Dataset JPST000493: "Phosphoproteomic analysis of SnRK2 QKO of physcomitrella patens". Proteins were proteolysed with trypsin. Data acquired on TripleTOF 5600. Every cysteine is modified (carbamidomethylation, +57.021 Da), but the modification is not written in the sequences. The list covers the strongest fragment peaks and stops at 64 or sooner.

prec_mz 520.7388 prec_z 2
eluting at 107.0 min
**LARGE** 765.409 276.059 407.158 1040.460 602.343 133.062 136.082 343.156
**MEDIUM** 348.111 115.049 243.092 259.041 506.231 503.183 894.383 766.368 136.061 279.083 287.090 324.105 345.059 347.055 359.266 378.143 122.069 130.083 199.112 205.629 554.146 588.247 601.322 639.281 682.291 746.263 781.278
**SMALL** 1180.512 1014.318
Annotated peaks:
359.266: y3
602.343: y5
765.409: y6
276.059: b2
554.146: b4
781.278: b6
894.383: b7
130.083: y1-NH3
1040.460: p
Best match: DCYDQVLK
How sure: 0.98
Modifications: only the fixed ones
Calculated mass: 1039.4644 Da
Mass error: -1.3 ppm
Share of listed intensity explained: 36%
Bonds covered: 6 of 7
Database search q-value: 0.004
Measured neutral mass: 1039.463 Da
Stretches of unproven order: D1-C2